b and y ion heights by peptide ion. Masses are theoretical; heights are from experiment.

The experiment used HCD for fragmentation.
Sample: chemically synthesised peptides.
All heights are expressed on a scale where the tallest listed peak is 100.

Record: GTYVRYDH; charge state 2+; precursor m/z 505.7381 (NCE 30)
156.08 100 "y1" | 159.08 23 "b2" | 271.10 13 "y2" | 322.14 8 "b3" | 345.17 6 "y5 2+" |
421.21 2 "b4" | 426.70 83 "y6 2+" | 434.17 10 "y3" | 477.23 44 "y7 2+" | 577.31 14 "b5" |
590.27 28 "y4" | 689.34 53 "y5" | 740.37 5 "b6" | 852.40 56 "y6" | 855.40 91 "b7"

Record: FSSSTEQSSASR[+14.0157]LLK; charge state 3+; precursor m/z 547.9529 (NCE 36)
147.11 19 "y1" | 187.14 2 "y3 2+" | 235.11 28 "b2" | 260.20 11 "y2" | 373.28 5 "y3" |
394.75 2 "y7 2+" | 438.27 9 "y8 2+" | 502.30 11 "y9 2+" | 543.40 5 "y4" | 566.82 14 "y10 2+" |
617.34 22 "y11 2+" | 630.43 22 "y5" | 660.86 17 "y12 2+" | 701.47 29 "y6" | 704.38 30 "y13 2+" |
747.89 29 "y14 2+" | 788.50 48 "y7" | 875.53 100 "y8" | 1003.59 47 "y9" | 1132.63 21 "y10" |
1233.68 8 "y11" | 1320.71 2 "y12"

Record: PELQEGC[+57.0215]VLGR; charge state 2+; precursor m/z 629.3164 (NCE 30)
175.12 5 "y1" | 227.10 100 "b2" | 232.14 18 "y2" | 340.19 33 "b3" | 345.22 12 "y3" |
444.29 8 "y4" | 459.73 2 "y8 2+" | 468.25 15 "b4" | 516.27 3 "y9 2+" | 597.29 7 "b5" |
604.32 7 "y5" | 661.35 60 "y6" | 790.39 78 "y7" | 913.41 2 "b8" | 918.45 71 "y8" |
1026.49 2 "b9" | 1031.53 90 "y9" | 1160.57 33 "y10"

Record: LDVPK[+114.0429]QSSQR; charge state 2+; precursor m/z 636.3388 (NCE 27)
229.12 8 "b2" | 328.19 3 "b3" | 390.21 1 "y3" | 472.75 100 "y7 2+" | 477.24 4 "y4" |
522.28 28 "y8 2+" | 579.80 3 "y9 2+" | 605.30 5 "y5" | 847.44 4 "y6" | 944.49 36 "y7" |
1043.56 2 "y8"

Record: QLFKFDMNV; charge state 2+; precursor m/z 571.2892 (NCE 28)
118.09 43 "y1" | 232.13 66 "y2" | 242.15 46 "b2" | 363.17 16 "y3" | 512.75 50 "b8 2+" |
753.36 31 "y6" | 900.43 100 "y7" | 910.45 23 "b7" | 1013.51 32 "y8" | 1024.49 24 "b8"